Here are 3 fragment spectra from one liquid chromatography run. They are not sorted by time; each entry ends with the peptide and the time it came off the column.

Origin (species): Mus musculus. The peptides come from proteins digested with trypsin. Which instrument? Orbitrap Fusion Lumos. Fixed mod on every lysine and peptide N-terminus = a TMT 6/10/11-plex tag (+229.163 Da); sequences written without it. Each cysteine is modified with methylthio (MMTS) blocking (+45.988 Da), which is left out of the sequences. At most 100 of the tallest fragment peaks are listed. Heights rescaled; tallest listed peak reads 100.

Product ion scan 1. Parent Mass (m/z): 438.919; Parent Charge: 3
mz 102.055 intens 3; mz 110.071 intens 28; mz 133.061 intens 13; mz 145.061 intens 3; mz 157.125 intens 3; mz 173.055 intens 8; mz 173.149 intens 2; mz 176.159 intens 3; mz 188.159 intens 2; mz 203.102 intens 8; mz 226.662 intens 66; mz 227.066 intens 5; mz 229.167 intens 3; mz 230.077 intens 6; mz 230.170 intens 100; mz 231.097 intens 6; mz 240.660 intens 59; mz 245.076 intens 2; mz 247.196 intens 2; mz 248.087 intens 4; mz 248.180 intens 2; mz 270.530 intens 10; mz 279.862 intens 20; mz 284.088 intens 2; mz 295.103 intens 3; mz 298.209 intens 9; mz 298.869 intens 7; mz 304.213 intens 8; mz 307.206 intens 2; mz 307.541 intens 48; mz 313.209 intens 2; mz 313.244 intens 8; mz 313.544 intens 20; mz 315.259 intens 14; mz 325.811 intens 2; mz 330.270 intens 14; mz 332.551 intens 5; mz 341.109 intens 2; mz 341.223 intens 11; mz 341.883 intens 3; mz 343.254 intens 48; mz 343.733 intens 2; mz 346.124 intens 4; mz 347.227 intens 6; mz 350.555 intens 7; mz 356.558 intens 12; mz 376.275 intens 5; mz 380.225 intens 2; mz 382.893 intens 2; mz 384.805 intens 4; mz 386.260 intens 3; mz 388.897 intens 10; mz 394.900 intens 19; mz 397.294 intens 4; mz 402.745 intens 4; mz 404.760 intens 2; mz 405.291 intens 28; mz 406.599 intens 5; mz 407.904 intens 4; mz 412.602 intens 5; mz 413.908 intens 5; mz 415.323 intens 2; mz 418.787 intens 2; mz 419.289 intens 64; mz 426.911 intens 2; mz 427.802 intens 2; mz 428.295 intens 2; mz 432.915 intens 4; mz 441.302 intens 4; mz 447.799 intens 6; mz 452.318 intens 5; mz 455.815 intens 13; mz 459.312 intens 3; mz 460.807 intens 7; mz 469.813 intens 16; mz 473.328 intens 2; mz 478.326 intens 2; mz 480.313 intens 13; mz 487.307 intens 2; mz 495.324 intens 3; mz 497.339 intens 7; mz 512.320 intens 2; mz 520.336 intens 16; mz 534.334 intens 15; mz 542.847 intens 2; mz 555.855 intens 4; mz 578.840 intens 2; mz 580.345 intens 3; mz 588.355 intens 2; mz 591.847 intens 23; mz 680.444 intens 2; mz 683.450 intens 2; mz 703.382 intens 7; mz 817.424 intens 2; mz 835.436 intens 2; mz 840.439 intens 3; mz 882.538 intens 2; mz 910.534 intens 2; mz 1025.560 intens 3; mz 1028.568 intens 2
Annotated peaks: y2 = 133.061 | y3 = 248.087 | y6 = 835.436 | b1 = 343.254 | b2 = 480.313 | b2++ = 240.660 | b3++ = 419.289 | b4++ = 469.813 | b5++ = 534.334 | b6++ = 591.847 | y3-H2O = 230.077 | y6-H2O = 817.424 | b4-H2O++ = 460.807 | a1 = 315.259 | a2 = 452.318 | prec-H2O+++ = 432.915 | int TED = 346.124 | int KTE = 588.355 | int KTED = 703.382 | imm. E = 102.055 | imm. H = 110.071 | cleaved tag = 230.170
Possible identities:
#1 LHKTEDGG | 0.98
tR = 20.4 min

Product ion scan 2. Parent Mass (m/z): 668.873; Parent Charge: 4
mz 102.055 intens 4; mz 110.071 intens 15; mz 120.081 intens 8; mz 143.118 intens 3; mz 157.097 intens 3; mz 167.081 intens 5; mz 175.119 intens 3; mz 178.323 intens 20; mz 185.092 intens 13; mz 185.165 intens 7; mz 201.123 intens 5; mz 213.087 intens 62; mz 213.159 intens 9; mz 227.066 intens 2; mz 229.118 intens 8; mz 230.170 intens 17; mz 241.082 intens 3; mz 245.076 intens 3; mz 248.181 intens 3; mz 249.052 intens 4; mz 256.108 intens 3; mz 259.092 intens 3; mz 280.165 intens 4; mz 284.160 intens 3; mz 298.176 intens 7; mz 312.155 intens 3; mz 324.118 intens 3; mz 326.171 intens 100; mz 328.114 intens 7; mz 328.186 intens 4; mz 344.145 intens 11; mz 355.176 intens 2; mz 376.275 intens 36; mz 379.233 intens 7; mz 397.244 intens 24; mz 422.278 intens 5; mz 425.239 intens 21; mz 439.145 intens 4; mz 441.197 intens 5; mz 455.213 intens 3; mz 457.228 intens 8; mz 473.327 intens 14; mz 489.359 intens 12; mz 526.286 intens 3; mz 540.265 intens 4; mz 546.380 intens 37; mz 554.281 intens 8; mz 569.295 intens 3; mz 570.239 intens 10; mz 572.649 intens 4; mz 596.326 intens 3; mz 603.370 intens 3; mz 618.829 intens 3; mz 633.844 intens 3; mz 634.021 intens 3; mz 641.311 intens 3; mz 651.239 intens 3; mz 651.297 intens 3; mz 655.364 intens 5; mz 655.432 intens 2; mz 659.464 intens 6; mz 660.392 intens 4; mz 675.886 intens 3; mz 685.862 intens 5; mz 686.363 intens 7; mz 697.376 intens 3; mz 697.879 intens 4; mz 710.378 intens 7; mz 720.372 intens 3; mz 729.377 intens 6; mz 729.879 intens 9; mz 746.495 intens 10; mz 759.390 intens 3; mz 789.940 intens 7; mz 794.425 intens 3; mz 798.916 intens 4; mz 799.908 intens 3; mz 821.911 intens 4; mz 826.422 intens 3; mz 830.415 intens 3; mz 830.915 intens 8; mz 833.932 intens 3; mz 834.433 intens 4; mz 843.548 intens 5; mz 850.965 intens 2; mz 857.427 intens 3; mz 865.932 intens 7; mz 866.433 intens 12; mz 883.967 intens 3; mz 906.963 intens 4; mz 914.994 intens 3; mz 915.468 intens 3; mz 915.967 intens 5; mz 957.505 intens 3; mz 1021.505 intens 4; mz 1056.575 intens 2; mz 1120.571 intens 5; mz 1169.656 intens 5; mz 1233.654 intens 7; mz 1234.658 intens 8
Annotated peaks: y1 = 376.275 | y2 = 489.359 | y3 = 546.380 | y4 = 659.464 | y5 = 746.495 | y6 = 843.548 | y6++ = 422.278 | b3 = 603.370 | b7 = 1021.505 | b8 = 1120.571 | b9 = 1233.654 | b10++ = 685.862 | b11++ = 729.377 | b12++ = 830.415 | b13++ = 865.932 | b14++ = 915.468 | b7-CH4SO = 957.505 | b8-CH4SO = 1056.575 | b9-CH4SO = 1169.656 | b11-H2O++ = 720.372 | int PSL-H2O = 280.165 | int VPS = 284.160 | int PSL = 298.176 | int DVL = 328.186 | int EDV = 344.145 | int VPSL = 397.244 | int EDVL = 457.228 | imm. E = 102.055 | imm. H = 110.071 | cleaved tag = 230.170 | b10++ isotope = 686.363 | b11++ isotope = 729.879 | b13++ isotope = 866.433 | b14++ isotope = 915.967 | b9 isotope = 1234.658
Possible identities:
#1 M[Oxidation]LISSEDVLHSW[Oxidation]AVPSLGLK | 0.90
tR = 72.7 min

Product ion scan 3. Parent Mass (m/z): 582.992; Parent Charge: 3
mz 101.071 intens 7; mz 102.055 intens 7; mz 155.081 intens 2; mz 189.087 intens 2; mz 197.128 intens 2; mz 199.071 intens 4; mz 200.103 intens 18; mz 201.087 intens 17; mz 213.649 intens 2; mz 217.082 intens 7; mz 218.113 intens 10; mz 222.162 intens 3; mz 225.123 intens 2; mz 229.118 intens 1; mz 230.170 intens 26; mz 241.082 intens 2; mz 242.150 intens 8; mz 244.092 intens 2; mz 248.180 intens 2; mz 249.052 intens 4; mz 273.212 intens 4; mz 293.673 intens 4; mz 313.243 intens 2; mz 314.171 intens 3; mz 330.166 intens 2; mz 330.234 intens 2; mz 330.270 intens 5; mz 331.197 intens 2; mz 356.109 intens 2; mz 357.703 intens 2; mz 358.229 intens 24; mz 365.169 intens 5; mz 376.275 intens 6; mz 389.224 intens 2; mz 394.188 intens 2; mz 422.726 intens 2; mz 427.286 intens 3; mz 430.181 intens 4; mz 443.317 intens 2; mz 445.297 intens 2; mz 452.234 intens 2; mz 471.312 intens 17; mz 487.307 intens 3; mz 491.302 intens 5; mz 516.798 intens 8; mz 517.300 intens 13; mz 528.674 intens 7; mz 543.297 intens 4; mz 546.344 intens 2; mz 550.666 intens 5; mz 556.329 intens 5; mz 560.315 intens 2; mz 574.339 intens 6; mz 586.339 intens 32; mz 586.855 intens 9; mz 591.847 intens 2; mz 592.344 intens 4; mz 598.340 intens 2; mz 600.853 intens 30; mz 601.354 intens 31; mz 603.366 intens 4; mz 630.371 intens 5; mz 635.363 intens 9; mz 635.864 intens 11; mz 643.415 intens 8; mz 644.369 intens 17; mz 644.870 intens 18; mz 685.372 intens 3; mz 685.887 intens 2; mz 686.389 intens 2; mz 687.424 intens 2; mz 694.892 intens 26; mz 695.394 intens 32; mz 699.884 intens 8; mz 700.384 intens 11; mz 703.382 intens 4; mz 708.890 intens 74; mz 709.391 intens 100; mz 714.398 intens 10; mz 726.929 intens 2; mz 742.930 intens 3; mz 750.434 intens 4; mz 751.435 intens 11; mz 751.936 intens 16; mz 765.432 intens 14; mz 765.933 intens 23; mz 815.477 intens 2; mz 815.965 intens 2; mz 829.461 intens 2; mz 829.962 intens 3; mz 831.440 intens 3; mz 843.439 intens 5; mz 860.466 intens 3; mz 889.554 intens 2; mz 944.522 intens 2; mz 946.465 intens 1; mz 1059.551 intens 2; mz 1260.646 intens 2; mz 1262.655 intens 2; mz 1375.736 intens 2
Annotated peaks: y2 = 218.113 | y3 = 331.197 | b1 = 358.229 | b2 = 471.312 | b3 = 586.339 | b4 = 714.398 | b5 = 843.439 | b6++ = 600.853 | b7++ = 644.369 | b8++ = 708.890 | b9++ = 765.432 | b10++ = 829.461 | y2-H2O = 200.103 | y2-NH3 = 201.087 | y3-NH3 = 314.171 | b6-H2O++ = 591.847 | b6-NH3++ = 592.344 | b7-H2O++ = 635.363 | b8-H2O++ = 699.884 | a1 = 330.234 | a2 = 443.317 | int SEL = 330.166 | int EKS-H2O = 556.329 | int EKS = 574.339 | int KSEL = 687.424 | int EKSE = 703.382 | imm. Q = 101.071 | imm. E = 102.055 | cleaved tag = 230.170 | b6++ isotope = 601.354 | b7-H2O++ isotope = 635.864 | b7++ isotope = 644.870 | b8-H2O++ isotope = 700.384 | b8++ isotope = 709.391 | b9++ isotope = 765.933 | b10++ isotope = 829.962
Possible identities:
#1 QIDQEKSELQA | 0.99
tR = 40.9 min